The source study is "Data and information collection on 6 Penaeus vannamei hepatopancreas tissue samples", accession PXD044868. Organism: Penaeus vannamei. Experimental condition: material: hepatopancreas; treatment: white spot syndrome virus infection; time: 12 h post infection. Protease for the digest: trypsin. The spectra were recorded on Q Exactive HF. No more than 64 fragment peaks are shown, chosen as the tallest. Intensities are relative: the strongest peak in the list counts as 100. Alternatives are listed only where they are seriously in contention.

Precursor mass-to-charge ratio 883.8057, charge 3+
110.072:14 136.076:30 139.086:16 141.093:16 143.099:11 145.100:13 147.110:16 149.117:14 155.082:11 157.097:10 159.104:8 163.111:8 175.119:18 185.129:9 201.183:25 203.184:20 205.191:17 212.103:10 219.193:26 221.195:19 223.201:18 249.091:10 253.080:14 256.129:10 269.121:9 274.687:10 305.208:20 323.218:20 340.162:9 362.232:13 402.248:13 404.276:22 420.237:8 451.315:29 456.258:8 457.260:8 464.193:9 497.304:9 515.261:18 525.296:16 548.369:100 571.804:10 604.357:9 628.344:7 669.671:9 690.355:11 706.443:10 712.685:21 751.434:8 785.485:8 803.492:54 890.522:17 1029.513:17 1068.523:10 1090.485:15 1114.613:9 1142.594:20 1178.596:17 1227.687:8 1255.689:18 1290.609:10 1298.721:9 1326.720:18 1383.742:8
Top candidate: IADSFRPNQILAGQTM(+15.99)SPGTPK(+304.21)
Match probability: 99%
Monoisotopic mass: 2648.3899 Da; Mass error: +2.0 ppm; Share of listed intensity explained: 41%; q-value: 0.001; Source protein: VCBS repeat-containing protein (C7M84_000902, A0A423TV81); Species: Penaeus vannamei; Measured neutral mass: 2648.395 Da
Peak assignments:
185.129	b(2)
256.129	internal-PGT
274.687	y(2)++
340.162	internal-PNQ
402.248	y(5)++
451.315	y(1)
515.261	b(9)++
548.369	y(2)
571.804	b(10)++
628.344	b(11)++
690.355	b(6)
706.443	y(4)
785.485	y(5)-H2O
803.492	y(5)
890.522	y(6)
1029.513	b(9)
1142.594	b(10)
1227.687	a(11)
1255.689	b(11)
1298.721	a(12)
1326.720	b(12)
1383.742	b(13)